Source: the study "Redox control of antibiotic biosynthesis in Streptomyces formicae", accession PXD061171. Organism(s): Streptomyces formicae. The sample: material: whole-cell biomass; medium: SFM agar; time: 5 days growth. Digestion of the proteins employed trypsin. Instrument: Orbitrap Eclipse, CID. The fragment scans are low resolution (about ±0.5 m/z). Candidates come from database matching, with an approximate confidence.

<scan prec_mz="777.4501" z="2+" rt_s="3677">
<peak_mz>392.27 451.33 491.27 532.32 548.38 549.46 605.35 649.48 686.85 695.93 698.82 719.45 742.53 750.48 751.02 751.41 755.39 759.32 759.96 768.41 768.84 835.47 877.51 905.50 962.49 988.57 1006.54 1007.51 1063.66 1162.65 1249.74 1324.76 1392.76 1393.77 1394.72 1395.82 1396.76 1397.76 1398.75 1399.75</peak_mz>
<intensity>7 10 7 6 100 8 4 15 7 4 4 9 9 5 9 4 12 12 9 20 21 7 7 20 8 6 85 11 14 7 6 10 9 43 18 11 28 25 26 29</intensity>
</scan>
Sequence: [TMTpro]-SVGGNWTPK[TMTpro], high, 99%
Modifications: a TMTpro tag on the N-terminus and a TMTpro tag on K9
Formula: C58[13C]14H114N14[15N]4O19
Matched intensity: 50%
Backbone bonds with an ion: 7 of 8
Protein's organism: Streptomyces formicae
Stretches of unproven order: T7-P8
What each peak is:
548.38  y2 or b3
1006.54  y6
768.41  parent-H2O 2+
905.50  b6
649.48  y3
1063.66  y7
1007.51  y6 iso1
451.33  y1
719.45  b5
1162.65  y8
491.27  b2
392.27  b1
877.51  a6
835.47  y4
532.32  y7 2+
605.35  b4